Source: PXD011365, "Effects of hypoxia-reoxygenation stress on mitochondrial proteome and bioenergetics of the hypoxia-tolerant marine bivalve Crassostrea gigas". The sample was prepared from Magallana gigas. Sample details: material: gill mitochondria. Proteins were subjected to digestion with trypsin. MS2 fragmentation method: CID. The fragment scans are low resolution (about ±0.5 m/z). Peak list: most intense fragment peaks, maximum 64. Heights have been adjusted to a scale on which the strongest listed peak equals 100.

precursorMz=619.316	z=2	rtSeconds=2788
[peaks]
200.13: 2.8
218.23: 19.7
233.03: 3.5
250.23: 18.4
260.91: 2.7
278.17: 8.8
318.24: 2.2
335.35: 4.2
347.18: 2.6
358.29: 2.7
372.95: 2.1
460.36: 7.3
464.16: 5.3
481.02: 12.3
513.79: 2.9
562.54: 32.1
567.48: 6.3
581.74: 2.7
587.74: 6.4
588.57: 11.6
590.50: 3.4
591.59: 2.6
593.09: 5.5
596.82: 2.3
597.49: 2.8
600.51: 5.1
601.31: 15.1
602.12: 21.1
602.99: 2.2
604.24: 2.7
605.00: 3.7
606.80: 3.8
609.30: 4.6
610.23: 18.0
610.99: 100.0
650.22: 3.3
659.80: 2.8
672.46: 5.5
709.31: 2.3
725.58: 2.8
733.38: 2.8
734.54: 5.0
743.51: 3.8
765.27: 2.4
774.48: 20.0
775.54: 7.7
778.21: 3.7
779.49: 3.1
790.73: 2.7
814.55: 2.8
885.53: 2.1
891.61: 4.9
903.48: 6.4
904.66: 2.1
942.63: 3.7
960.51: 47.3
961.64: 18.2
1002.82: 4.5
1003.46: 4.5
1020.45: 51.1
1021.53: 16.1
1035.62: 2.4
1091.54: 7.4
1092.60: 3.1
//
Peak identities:
mz,ion
218.23,y2+
347.18,y3+
460.36,y4+
588.57,y5+
774.48,y6+
903.48,y7+
960.51,y8+
481.02,y8++
562.54,y9++
278.17,b2+
464.16,b4+
650.22,b5+
891.61,b7+
1020.45,b8+
1091.54,b9+
200.13,y2-H2O+
885.53,y7-H2O+
318.24,b3-NH3+
1003.46,b8-NH3+
250.23,a2+
610.23,p-H2O++
775.54,y6+ iso1
904.66,y7+ iso1
961.64,y8+ iso1
1021.53,b8+ iso1
1092.60,b9+ iso1
ID: NYGEWKLEAK
Confidence: 99%
Share of listed intensity explained: 56%
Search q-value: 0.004
Precursor neutral mass: 1236.617 Da
Termini: one end was not made by the enzyme